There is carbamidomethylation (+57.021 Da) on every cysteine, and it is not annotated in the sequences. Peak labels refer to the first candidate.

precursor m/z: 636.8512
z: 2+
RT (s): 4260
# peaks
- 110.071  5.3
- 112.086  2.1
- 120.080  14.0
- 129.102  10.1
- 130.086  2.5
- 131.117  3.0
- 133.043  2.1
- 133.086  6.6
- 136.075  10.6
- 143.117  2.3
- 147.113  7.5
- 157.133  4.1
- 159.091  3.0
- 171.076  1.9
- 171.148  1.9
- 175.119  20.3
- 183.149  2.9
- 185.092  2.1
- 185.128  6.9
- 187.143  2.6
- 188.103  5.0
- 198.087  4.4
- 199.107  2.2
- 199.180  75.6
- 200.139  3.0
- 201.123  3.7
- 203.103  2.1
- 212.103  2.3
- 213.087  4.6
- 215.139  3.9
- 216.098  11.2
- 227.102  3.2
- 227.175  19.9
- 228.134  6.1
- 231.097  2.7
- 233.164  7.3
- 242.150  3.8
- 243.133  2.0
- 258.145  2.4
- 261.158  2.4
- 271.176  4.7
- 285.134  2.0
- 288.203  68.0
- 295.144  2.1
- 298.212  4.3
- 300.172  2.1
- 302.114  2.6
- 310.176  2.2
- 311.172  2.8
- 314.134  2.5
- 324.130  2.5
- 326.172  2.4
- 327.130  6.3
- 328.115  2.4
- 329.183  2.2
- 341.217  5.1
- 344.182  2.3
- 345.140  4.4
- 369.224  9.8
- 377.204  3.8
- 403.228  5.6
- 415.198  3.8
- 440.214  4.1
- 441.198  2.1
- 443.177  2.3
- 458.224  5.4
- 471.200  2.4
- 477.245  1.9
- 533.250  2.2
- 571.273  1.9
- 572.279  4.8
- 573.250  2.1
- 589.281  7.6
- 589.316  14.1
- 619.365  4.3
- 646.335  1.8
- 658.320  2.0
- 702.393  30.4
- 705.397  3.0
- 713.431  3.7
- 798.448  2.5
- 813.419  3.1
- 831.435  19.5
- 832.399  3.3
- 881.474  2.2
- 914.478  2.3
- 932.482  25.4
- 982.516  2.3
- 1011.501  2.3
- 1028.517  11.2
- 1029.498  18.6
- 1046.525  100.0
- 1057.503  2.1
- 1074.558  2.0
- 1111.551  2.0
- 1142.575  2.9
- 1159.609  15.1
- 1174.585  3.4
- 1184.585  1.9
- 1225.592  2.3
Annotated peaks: 112.086 -> R-17 immonium, 159.091 -> W immonium, 175.119 -> y1, 188.103 -> NT-28 internal, 198.087 -> NT-18 internal, 199.180 -> a2, 200.139 -> IN-28 internal, 203.103 -> TE-28 internal, 213.087 -> TE-18 internal, 215.139 -> EI-28 internal, 216.098 -> NT internal, 227.175 -> b2, 228.134 -> IN internal, 231.097 -> TE internal, 243.133 -> EI internal, 271.176 -> y2-17, 288.203 -> y2, 300.172 -> IW internal, 302.114 -> WD internal, 311.172 -> INT-18 internal, 326.172 -> TEI-18 internal, 327.130 -> NTE-18 internal, 329.183 -> INT internal, 341.217 -> b3, 344.182 -> TEI internal, 345.140 -> NTE internal, 403.228 -> y3, 415.198 -> IWD internal, 458.224 -> INTE internal, 572.279 -> y4-17, 702.393 -> y5, 813.419 -> y6-18, 831.435 -> y6, 914.478 -> y7-18, 932.482 -> y7, 1028.517 -> y8-18, 1029.498 -> y8-17, 1046.525 -> y8, 1142.575 -> y9-17, 1159.609 -> y9
Candidate: IINTEIWDLR, probability 0.99
Molecular formula: C58H93N15O17
Error: +0.4 ppm
Matched intensity: 69%
Cleavages seen: 8 of 9
Source protein: DDB1- and CUL4-associated factor 1 (DCAF1, Q9Y4B6)
Position in protein: 1274-1283
Organism: Homo sapiens

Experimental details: Organism of origin: Homo sapiens. Sample details: clinical group: histologically normal; time: adult; material: B cells; extract: basic reversed-phase peptide fractionation; method: basic reversed-phase fractionation, LTQ Orbitrap Elite; fraction: 02. Fragmentation | HCD.